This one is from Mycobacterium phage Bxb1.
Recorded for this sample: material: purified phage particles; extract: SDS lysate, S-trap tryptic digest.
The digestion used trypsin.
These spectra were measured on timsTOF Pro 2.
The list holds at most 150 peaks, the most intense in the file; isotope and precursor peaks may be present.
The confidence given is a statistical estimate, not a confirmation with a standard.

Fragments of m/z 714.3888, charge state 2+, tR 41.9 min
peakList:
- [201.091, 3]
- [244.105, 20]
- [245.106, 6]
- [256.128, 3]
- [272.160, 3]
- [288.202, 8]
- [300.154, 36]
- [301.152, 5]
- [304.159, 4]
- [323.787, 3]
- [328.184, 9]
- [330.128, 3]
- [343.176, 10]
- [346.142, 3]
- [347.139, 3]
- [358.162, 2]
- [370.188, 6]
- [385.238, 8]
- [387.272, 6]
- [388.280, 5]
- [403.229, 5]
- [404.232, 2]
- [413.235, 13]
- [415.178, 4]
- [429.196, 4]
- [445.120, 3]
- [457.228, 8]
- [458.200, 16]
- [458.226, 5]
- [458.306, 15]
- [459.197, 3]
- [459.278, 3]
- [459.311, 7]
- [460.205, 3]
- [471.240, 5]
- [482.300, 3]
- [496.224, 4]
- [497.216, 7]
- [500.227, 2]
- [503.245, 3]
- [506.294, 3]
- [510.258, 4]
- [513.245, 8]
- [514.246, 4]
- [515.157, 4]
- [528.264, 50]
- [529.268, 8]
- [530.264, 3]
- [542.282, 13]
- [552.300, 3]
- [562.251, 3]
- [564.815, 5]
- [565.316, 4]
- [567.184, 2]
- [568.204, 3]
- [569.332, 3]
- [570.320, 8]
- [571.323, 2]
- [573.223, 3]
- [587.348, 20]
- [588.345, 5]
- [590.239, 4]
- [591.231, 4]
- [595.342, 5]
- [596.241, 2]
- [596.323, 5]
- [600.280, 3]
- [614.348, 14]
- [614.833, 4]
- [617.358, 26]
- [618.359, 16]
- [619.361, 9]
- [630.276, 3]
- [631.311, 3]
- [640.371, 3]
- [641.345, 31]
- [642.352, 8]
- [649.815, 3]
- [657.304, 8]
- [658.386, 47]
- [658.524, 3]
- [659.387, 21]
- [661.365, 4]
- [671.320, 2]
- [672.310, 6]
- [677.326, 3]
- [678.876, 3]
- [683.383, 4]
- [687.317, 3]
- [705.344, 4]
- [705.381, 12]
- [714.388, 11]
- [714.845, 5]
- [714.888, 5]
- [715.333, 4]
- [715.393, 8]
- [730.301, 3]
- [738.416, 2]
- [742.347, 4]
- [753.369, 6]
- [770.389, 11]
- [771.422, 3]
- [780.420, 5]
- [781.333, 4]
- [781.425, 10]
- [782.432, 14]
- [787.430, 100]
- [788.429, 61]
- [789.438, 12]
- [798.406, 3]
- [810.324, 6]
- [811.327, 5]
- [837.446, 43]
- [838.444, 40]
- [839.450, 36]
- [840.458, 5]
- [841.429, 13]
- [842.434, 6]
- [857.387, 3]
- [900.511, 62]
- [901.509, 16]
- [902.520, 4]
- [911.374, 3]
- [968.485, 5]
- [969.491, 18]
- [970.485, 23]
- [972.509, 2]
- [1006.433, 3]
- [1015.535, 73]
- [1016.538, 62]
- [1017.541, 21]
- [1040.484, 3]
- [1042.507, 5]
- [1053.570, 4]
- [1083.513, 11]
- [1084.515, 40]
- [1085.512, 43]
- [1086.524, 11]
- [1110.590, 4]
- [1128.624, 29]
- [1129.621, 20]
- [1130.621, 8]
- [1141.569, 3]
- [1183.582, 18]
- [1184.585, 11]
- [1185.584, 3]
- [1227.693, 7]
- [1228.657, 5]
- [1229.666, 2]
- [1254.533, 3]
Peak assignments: y2 +LR = 288.20, y3 +V = 387.27, y4 +A = 458.31, y5 +E = 587.35, y6 +A = 658.39, y7 +E = 787.43, y8 +I = 900.51, y9 +D = 1015.54, y10 +I = 1128.62, y10++ = 564.82, y11 +V = 1227.69, y11++ = 614.35, y12++ +E = 678.88, b3 +AEV = 300.15, b4 +I = 413.24, b5 +D = 528.26, b6 +I = 641.35, b7 +E = 770.39, b8 +A = 841.43, y5-H2O = 569.33, y5-NH3 = 570.32, y6-H2O = 640.37, b5-H2O = 510.26, a3 = 272.16, prec-H2O++ = 705.38, prec++ = 714.39, int. VID = 328.18, int. EAE = 330.13, int. DIE = 358.16, int. DIEA = 429.20, int. EVID = 457.23, int. IDIE = 471.24, y4 isotope = 459.31, b5 isotope = 529.27, y10++ isotope = 565.32, y5-NH3 isotope = 571.32, b6 isotope = 642.35, y6 isotope = 659.39, prec++ isotope = 714.89, prec++ 2nd isotope = 715.39, y7 isotope = 788.43, y7 2nd isotope = 789.44, b8 isotope = 842.43, y8 isotope = 901.51, y8 2nd isotope = 902.52, y9 isotope = 1016.54, y9 2nd isotope = 1017.54, y10 isotope = 1129.62, y10 2nd isotope = 1130.62
First choice: AEVIDIEAEAVLR
Assignment confidence: 99%
Other candidates: none
Chemical formula: C62H106N16O22; Intensity explained: 55%; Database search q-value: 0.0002; Taxon: Mycobacterium phage; Neutral mass: 1426.763 Da; Residues the ladder does not order: L12-R13
Further peaks fit a co-eluting peptide: GWVDMGYTIVER (2+, m/z 713.34): b2 = 244.11, y2 = 304.16, b3 = 343.18, y3 = 403.23, b4 = 458.20, y5 = 617.36, y6 = 780.42, y7 = 837.45, y8 = 968.49, y9 = 1083.51